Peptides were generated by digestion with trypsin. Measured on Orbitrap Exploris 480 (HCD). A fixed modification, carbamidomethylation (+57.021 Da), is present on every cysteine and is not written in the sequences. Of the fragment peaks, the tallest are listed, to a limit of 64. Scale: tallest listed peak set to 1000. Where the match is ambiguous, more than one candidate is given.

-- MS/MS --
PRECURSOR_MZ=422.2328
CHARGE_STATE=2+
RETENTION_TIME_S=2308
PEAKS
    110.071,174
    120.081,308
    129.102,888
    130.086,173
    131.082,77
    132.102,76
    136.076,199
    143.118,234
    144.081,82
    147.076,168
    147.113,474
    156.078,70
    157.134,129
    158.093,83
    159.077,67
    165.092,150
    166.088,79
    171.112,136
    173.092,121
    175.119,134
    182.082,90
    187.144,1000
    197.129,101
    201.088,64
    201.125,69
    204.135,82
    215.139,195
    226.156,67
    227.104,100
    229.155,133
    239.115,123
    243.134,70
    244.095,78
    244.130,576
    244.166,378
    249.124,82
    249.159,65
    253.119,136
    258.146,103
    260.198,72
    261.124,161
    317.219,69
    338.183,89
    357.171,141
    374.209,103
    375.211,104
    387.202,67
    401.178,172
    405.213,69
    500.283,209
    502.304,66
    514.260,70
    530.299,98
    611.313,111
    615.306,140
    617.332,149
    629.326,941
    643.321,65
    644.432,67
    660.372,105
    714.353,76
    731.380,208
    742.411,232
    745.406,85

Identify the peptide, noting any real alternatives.
* TLERDPL, probable

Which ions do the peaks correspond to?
{"y1+": 132.102, "a2+": 187.144, "b2-H2O+": 197.129, "b2+": 215.139, "y2+": 229.155, "internal ERD": 401.178, "b4+": 500.283, "internal LERD": 514.260, "y5-H2O+": 611.313, "b5+": 615.306, "y5+": 629.326, "y6+": 742.411}